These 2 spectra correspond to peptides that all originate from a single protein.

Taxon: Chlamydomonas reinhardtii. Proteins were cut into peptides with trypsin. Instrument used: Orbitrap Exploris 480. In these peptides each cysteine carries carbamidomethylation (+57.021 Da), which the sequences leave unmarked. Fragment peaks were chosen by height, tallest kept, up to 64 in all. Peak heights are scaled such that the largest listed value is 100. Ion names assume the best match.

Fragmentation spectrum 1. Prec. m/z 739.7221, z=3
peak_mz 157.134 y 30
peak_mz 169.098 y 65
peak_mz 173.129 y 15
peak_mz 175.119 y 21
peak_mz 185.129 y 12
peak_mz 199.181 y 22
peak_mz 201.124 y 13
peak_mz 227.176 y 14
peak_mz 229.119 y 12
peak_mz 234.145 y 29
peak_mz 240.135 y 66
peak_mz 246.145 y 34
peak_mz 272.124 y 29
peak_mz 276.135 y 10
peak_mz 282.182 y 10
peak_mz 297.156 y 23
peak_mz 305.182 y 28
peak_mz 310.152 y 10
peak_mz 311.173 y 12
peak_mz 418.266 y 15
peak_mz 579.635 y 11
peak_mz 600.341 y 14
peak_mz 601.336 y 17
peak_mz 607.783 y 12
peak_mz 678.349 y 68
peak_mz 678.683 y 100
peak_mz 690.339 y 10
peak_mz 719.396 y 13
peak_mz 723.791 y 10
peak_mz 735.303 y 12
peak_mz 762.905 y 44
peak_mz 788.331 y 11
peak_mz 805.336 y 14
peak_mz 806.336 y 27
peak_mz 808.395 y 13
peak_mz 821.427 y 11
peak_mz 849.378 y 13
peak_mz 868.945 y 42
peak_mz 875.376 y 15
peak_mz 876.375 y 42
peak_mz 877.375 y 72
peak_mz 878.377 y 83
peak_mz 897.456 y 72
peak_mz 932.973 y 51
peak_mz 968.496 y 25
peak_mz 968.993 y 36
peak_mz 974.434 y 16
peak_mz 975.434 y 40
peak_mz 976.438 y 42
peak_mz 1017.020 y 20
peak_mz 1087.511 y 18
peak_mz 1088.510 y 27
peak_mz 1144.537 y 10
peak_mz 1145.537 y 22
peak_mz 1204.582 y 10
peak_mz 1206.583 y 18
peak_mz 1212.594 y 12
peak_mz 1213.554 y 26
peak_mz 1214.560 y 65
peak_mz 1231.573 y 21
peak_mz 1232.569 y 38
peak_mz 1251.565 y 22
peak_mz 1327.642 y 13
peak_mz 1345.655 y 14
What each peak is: y2 +SK = 234.145, y3 +A = 305.182, y4 +I = 418.266, y7 +DSV = 719.396, y15^2 = 762.905, y17^2 +PD = 868.945, y18^2 +G = 897.456, y19^2 +A = 932.973, y20^2 +A = 968.496, y21^2 +P = 1017.020, y21^3 = 678.349, b2 +AL = 185.129, b3 +P = 282.182, y4-17^2 = 201.124, a2 = 157.134, int PAA = 240.135, int DGV = 272.124, int PAAG = 297.156, y21^3 M+1 = 678.683, y20^2 M+1 = 968.993
Proposed sequence: ALPAAGPDGVRPPSPN[Deamidated]DSVIASK
Est. probability: 95%

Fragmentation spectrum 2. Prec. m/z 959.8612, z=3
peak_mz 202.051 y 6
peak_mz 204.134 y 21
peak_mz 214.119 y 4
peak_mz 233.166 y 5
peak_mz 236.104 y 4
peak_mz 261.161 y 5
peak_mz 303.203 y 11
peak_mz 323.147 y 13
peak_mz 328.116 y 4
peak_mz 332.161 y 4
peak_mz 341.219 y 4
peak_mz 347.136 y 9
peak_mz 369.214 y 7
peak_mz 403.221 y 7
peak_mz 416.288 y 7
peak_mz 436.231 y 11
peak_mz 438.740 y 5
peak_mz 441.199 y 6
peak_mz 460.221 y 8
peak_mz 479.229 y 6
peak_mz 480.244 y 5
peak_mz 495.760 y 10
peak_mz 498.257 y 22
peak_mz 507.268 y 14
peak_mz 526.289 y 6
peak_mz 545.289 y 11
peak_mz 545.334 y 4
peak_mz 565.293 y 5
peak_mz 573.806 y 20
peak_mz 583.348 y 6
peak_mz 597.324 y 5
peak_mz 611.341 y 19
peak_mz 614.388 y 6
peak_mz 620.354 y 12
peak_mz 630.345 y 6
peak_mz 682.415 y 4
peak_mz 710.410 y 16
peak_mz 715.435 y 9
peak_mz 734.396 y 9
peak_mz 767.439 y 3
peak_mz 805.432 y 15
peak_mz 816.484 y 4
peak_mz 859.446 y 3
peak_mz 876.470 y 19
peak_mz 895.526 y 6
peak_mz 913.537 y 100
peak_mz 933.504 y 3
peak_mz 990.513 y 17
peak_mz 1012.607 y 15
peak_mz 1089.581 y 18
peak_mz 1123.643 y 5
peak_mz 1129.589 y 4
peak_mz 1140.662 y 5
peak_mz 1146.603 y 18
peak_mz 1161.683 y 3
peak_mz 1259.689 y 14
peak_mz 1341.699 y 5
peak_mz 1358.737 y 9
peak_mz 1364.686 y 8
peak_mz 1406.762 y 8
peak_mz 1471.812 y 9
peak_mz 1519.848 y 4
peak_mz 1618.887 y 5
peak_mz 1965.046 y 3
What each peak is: y2 +GK = 204.134, y3 +V = 303.203, y4 +I = 416.288, y5 +E = 545.334, y7 +GL = 715.435, y8 +T = 816.484, y9 +P = 913.537, y10 +V = 1012.607, y11 +Q = 1140.662, y12 +W[Dioxidation] = 1358.737, y13 +L = 1471.812, y14 +F = 1618.887, b3 +NAH = 323.147, b4 +I = 436.231, b5 +A = 507.268, b6 +L = 620.354, b7 +N = 734.396, b8 +A = 805.432, b8^2 = 403.221, b9 +A = 876.470, b9^2 = 438.740, b10 +N = 990.513, b10^2 = 495.760, b11 +V = 1089.581, b11^2 = 545.289, b12 +G = 1146.603, b12^2 = 573.806, b13 +L = 1259.689, b13^2 = 630.345, b14 +F = 1406.762, b15 +L = 1519.848, b18 +W[Dioxidation]QV = 1965.046, y9-18 = 895.526, y11-17 = 1123.643, y12-17 = 1341.699, b9-17 = 859.446, b12-17^2 = 565.293, int NV = 214.119, int LF-28 = 233.166, int LF = 261.161, int LW[Dioxidation] = 332.161, int W[Dioxidation]Q = 347.136, int PTGL = 369.214, int LW[Dioxidation]Q = 460.221, int FLW[Dioxidation] = 479.229, int PTGLE = 498.257, int PTGLEI = 611.341
Proposed sequence: NAHIALNAANVGLFLW[Dioxidation]QVPTGLEIVGK
Est. probability: 90%

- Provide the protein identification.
  Uncharacterized protein (CHLRE_12g519300v5, A8J635).

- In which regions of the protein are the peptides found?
  ALPAAGPDGVRPPSPNDSVIASK (122-144), NAHIALNAANVGLFLWQVPTGLEIVGK (224-250).

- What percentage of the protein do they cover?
  Residues covered: 50; residues in the protein: 258; coverage: 19%.